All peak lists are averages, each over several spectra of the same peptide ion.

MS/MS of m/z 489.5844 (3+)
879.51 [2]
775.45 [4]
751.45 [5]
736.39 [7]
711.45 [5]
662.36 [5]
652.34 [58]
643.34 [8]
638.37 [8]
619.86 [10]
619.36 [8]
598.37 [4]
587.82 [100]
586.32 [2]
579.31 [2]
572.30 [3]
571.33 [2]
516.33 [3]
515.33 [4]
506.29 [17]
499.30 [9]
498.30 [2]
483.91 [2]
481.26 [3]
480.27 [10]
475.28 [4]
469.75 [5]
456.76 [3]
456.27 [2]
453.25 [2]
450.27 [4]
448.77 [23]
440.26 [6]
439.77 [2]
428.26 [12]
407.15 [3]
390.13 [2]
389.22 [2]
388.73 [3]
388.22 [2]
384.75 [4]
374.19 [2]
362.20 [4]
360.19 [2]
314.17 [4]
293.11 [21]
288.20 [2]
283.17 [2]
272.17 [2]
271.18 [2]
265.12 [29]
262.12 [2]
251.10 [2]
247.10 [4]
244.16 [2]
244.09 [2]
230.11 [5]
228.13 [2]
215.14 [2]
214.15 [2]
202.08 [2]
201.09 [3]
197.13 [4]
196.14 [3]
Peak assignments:
428.26: y4
499.30: y5
384.75: y7^2
448.77: y8^2
506.29: y9^2
587.82: y10^2
652.34: y11^2
293.11: b2
638.37: y6-17
751.45: y7-17
879.51: y8-17
440.26: y8-17^2
579.31: y10-17^2
643.34: y11-18^2
265.12: a2
483.91: precursor-17^3
197.13: int. PV
244.09: int. DQ
407.15: int. YDQ
Candidate: YEYDQLRAPVGR (high)
Mods: none | Molecular formula: C65H99N19O20 | Calculated mass: 1465.7314 Da | Intensity explained: 68% | From protein: Polyamine oxidase 1 (MPAO1, O64411) | Position in protein: 441-452 | Taxon: Zea mays

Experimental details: The specimen is from Zea mays. Fragmented by CID.